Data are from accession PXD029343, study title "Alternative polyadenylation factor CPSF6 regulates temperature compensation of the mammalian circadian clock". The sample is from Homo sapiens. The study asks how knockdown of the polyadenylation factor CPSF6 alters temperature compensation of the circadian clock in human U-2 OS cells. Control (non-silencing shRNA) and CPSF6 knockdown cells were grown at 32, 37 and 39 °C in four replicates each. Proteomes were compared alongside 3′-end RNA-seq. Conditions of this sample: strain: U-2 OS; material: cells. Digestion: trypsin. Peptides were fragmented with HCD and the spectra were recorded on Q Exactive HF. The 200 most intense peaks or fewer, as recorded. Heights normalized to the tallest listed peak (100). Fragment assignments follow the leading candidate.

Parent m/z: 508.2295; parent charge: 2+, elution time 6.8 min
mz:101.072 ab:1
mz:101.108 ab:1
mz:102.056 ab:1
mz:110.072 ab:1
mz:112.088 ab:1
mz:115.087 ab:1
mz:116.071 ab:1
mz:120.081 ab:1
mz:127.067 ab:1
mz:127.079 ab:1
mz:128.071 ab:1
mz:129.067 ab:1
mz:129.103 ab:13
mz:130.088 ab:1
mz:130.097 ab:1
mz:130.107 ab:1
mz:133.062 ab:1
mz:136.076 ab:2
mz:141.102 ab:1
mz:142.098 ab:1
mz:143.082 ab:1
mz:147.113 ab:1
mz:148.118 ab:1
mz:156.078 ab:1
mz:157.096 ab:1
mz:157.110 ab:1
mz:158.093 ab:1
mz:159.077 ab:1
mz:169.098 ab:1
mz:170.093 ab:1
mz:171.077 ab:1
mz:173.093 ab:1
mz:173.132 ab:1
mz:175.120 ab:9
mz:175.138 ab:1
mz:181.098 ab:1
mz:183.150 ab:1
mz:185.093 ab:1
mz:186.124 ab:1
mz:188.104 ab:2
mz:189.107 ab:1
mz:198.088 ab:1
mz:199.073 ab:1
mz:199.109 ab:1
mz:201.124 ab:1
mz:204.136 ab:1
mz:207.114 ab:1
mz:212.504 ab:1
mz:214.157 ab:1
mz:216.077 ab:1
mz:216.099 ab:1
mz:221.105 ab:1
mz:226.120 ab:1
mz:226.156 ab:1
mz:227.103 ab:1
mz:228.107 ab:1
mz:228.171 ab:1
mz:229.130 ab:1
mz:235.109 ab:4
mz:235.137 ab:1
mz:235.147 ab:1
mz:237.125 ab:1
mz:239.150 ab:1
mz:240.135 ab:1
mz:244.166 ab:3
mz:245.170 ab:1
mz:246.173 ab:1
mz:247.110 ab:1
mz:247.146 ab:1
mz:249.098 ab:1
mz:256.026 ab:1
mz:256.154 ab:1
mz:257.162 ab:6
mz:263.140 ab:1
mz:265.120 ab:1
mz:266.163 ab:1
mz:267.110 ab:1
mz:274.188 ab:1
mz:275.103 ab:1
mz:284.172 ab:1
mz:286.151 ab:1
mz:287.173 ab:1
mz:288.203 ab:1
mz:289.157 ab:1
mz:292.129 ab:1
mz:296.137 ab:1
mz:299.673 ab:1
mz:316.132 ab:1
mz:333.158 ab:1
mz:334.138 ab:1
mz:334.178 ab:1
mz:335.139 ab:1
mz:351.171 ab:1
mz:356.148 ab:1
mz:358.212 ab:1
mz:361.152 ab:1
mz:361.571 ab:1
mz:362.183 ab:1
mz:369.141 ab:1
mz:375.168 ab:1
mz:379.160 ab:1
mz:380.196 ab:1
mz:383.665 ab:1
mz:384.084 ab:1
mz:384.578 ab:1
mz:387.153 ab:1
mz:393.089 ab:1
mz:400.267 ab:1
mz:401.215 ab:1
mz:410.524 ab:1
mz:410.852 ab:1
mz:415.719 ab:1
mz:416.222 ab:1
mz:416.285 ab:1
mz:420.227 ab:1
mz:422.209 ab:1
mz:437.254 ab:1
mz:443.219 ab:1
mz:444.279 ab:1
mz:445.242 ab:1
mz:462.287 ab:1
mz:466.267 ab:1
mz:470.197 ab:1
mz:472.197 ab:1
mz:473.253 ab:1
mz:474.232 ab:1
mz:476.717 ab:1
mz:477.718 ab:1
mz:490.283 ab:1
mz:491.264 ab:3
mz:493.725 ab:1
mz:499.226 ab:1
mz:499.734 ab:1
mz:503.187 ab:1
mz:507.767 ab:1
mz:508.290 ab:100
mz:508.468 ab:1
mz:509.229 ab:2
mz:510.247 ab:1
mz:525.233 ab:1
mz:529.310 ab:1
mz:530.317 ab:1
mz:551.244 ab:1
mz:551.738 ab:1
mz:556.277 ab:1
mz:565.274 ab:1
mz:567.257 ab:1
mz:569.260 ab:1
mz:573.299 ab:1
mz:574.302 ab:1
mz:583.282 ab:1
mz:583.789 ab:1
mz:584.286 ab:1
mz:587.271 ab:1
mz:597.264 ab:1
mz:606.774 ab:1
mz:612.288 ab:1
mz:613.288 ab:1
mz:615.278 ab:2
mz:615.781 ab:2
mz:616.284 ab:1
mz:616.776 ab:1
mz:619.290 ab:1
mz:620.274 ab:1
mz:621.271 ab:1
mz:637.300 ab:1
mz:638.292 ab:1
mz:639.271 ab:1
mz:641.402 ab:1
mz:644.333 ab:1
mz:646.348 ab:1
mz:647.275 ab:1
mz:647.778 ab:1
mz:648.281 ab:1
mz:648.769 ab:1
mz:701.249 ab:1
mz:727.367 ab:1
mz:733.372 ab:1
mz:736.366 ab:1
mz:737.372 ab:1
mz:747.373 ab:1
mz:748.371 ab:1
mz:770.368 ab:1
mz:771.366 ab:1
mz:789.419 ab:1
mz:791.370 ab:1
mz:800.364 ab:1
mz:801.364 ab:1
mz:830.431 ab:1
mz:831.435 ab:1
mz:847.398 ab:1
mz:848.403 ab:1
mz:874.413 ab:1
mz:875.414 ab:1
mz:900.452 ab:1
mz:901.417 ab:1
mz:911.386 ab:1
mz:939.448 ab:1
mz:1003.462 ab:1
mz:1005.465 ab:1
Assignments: 101.072 Q immonium, 101.108 K immonium, 129.103 y1-H2O, 130.088 y1-NH3, 130.107 y1-H2O M+1, 136.076 Y immonium, 147.113 y1, 148.118 y1 M+1, 186.124 y2-H2O, 188.104 a2, 189.107 a2 M+1, 198.088 b2-H2O, 199.073 b2-NH3, 204.136 y2, 216.099 b2, 287.173 y3-CH4SO, 333.158 y3-H2O, 351.171 y3, 358.212 y4-CH4SO, 361.152 b3-H2O, 379.160 b3, 422.209 y4, 445.242 y5-CH4SO, 499.226 p-H2O(2+), 573.299 y6-CH4SO, 574.302 y6-CH4SO M+1, 619.290 y6-H2O, 620.274 y6-NH3, 637.300 y6, 647.275 b6-H2O, 648.281 b6-H2O M+1, 736.366 y7-CH4SO, 737.372 y7-CH4SO M+1, 800.364 y7, 801.364 y7 M+1, 901.417 y8
Top candidate: NTYQSAM(ox)GK - 99%
Formula: C41H66N12O16S
Calculated monoisotopic mass: 1014.4440 Da
Mass error: +0.4 ppm
Explained intensity: 16%
Cleavages seen: 7 of 8
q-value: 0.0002
From protein: DNA-directed RNA polymerase II subunit RPB2 (POLR2B, P30876)
Species: Homo sapiens
Neutral mass: 1014.444 Da
Stretches of unproven order: Q4-S5